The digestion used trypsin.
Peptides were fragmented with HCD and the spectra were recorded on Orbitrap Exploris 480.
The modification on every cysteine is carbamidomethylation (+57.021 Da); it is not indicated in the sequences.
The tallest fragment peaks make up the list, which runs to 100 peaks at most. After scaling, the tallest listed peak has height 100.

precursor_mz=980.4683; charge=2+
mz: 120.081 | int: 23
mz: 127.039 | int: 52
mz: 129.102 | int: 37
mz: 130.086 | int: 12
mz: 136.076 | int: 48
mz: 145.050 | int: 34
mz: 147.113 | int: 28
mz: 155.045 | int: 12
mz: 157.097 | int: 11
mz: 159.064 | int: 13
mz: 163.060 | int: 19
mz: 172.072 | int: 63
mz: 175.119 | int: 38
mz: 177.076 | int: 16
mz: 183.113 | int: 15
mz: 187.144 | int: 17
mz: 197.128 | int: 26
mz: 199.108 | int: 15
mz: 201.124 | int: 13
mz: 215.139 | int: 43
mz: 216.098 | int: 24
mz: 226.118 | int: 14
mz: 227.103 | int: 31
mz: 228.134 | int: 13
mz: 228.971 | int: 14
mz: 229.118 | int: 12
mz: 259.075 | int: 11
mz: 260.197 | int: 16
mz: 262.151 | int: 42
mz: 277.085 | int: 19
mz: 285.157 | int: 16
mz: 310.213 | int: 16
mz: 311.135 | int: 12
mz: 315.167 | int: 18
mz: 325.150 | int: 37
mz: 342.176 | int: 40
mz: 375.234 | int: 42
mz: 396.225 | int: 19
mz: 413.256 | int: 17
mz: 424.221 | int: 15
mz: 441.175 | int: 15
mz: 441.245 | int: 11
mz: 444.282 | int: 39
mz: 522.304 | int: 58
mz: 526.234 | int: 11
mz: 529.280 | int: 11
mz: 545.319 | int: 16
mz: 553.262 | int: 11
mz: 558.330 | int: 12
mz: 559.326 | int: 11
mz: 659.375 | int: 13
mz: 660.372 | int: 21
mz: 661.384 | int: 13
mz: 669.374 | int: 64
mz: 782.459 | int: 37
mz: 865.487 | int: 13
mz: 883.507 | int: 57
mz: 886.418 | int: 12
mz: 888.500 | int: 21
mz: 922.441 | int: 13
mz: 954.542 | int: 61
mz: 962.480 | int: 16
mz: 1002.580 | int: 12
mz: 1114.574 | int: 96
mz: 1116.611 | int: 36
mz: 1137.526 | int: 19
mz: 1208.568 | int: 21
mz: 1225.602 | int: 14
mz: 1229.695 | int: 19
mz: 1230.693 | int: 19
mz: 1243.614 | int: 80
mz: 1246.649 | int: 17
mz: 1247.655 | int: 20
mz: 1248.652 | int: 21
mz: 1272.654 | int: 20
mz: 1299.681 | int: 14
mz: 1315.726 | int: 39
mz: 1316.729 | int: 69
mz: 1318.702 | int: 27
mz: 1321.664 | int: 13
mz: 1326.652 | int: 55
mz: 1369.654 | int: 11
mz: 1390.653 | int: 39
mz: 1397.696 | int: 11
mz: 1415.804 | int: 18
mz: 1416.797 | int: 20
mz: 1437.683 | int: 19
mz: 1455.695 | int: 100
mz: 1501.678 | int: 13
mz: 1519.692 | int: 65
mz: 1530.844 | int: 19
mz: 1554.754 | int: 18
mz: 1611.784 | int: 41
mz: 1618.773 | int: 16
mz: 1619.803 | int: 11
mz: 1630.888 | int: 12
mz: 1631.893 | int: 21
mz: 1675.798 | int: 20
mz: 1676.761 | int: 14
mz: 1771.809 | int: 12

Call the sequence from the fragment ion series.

The precursor ion (m/z 980.4683, charge 2+) has a neutral mass of 1958.922 Da.

Reading from the C-terminal end, the y series starts at water plus a proton (19.018):
y1 175.119: +156.101 = R
y2 262.151: +87.032 = S
y3 375.234: +113.083 = L/I
y4 522.304: +147.070 = F
y5 669.374: +147.070 = F
y6 782.459: +113.085 = L/I
y7 883.507: +101.048 = T
y8 954.542: +71.035 = A
y9 1114.574: +160.032 = C(+57.02)
y10 1243.614: +129.040 = E
y11 1390.653: +147.039 = M(+15.99)
y12 1519.692: +129.039 = E
y13 1618.773: +99.081 = V
y14 1675.798: +57.025 = G
From the last y ion to the intact peptide (MH+): 284.13 = a gap that may be F + H (this step gives no order)

b ladder as read from the N-terminus, with a proton (1.007) as the base:
b2 172.072: +171.065 = a gap that may be G + N (this step gives no order)
b3 285.157: +113.085 = L/I
b4 342.176: +57.019 = G
b5 441.245: +99.069 = V

Result: <gap 171.065>LGVEM[Oxidation]ECATLFFLSR, incomplete where a mass is shown. Each L may be isoleucine.

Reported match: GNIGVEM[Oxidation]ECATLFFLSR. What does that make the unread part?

GN accounts for the 171.065 gap (calc. 171.064).
Its calculated mass is 1958.923 Da, and the precursor gives 1958.922.

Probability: 0.99
Assignments: 175.119 = y1+, 262.151 = y2+, 375.234 = y3+, 522.304 = y4+, 669.374 = y5+, 782.459 = y6+, 883.507 = y7+, 954.542 = y8+, 1114.574 = y9+, 1243.614 = y10+, 1390.653 = y11+, 1519.692 = y12+, 1618.773 = y13+, 1675.798 = y14+, 172.072 = b2+, 285.157 = b3+, 342.176 = b4+, 441.245 = b5+, 865.487 = y7-H2O+, 1225.602 = y10-H2O+, 1326.652 = y11-CH4SO+, 1455.695 = y12-CH4SO+, 1501.678 = y12-H2O+, 1611.784 = y14-CH4SO+, 886.418 = y15-NH3++, 155.045 = b2-NH3+, 325.150 = b4-NH3+, 424.221 = b5-NH3+, 553.262 = b6-NH3+, 120.081 = immonium F